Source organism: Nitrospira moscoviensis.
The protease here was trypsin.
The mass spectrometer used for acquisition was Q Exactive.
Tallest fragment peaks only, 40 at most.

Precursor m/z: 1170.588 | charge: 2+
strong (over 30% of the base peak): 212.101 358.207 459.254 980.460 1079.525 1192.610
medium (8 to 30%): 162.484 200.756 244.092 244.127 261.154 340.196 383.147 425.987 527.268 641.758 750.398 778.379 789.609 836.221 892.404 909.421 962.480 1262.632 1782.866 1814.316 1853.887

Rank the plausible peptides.
IADQVNHMAVLWGFAEVTPNK
Confidence: 0.99

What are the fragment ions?
212.101,internal-PN
244.092,internal-DQ
244.127,y2-NH3
261.154,y2
340.196,y3-H2O
358.207,y3
383.147,internal-NHM
459.254,y4
778.379,b7
909.421,b8
980.460,b9
1079.525,b10
1192.610,b11
1782.866,b16

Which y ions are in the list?
y2, y3 and y4.

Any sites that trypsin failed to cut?
No site was missed.

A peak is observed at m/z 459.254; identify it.
m/z 459.254 is assigned as y4, that is, the last 4 residues (TPNK), charge 1+.